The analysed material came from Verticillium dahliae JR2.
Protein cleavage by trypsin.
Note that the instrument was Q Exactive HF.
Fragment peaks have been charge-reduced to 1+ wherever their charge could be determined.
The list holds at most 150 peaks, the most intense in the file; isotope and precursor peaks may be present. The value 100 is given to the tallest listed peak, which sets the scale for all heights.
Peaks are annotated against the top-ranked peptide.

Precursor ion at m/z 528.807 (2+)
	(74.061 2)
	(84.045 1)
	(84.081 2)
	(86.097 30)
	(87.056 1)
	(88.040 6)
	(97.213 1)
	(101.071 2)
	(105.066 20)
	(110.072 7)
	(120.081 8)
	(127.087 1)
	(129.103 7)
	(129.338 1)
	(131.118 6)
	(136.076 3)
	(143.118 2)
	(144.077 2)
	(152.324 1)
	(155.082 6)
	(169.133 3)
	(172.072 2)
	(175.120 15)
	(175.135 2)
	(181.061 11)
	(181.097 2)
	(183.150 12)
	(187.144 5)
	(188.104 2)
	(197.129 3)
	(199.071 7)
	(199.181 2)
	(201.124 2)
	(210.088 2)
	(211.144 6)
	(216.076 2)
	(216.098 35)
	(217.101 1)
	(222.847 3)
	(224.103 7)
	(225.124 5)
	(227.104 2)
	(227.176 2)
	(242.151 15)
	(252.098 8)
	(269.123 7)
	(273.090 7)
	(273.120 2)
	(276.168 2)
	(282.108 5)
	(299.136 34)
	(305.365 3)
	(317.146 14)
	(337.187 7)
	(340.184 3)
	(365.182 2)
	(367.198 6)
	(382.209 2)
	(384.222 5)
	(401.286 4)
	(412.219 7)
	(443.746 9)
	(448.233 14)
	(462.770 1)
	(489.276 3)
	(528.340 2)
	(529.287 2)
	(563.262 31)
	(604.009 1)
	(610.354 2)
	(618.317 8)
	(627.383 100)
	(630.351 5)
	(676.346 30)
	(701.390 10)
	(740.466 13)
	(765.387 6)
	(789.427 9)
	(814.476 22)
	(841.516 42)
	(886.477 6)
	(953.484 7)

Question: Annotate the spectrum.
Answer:
175.120  y1 +R
401.286  y3 +LI
627.383  y5 +PE
740.466  y6 +I
841.516  y7 +T
216.098  b2 +SQ
317.146  b3 +T
610.354  y5-NH3
199.071  b2-NH3
299.136  b3-H2O
412.219  b4-H2O
188.104  a2
183.150  IP-CO internal
199.181  LI-CO internal
211.144  IP internal
227.104  PE internal
227.176  LI internal
340.184  IPE internal
74.061  imm T
84.045  imm E-H2O
86.097  imm L/I
101.071  imm Q
217.101  b2 13C

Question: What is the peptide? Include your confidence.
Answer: SQTIPELIR
How sure: 99%

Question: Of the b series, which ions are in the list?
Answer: b2 and b3.

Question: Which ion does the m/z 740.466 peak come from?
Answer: What appears at m/z 740.466 is y6, namely the last 6 residues (IPELIR), charge 1+.

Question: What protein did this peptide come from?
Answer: Actin-related protein 4 (BJF96_g4279, A0A2J8EEI2), residues 366 to 374.

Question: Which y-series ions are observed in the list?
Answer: y1, y3, y5, y6 and y7.